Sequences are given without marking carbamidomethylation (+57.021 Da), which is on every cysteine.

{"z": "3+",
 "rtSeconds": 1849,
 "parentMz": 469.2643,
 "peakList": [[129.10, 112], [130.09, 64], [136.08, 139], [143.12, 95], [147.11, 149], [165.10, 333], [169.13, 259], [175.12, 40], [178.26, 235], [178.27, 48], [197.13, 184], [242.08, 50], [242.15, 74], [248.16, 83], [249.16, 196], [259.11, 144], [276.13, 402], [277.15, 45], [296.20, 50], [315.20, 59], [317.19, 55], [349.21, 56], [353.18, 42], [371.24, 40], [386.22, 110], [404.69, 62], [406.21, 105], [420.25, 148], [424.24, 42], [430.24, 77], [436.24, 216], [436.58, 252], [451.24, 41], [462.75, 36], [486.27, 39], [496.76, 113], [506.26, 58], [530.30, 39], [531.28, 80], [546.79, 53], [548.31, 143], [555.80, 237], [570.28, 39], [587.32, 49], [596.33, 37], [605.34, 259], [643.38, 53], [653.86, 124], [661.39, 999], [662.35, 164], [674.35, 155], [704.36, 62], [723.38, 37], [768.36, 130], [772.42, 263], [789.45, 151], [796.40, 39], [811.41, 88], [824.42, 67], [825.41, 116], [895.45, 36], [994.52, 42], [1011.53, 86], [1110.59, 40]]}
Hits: {"VPVVSLHSTGNPAK": "99%"}
Molecular formula: C62H104N18O19
Theoretical neutral mass: 1404.7725 Da
Precursor mass error: -1.0 ppm
Intensity explained: 35%
Backbone bonds with an ion: 11 of 13
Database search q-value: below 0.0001
Protein: Dipeptidyl peptidase like 10 (DPP10, A0A2I3N9R2)
Precursor neutral mass: 1404.771 Da
Order taken from the database: G10-N11, P12-A13
Peak assignments: 129.10 y1-H2O; 130.09 y1-NH3; 147.11 y1; 169.13 a2; 197.13 b2; 296.20 b3; 315.20 y3; 406.21 y8^2; 436.24 y13^3; 436.58 y13^3 13C; 462.75 y9^2; 486.27 y5; 506.26 y10^2; 546.79 y11-H2O^2; 555.80 y11^2; 570.28 y6-NH3; 587.32 y6; 596.33 y12-H2O^2; 605.34 y12^2; 653.86 y13^2; 674.35 y7; 811.41 y8; 1011.53 y10; 1110.59 y11

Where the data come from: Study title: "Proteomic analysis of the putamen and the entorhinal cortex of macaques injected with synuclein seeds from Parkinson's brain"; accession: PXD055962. The sample: organism: Papio (baboon). Digestion: trypsin. Fragment spectra were generated by HCD and measured on Orbitrap Fusion Lumos.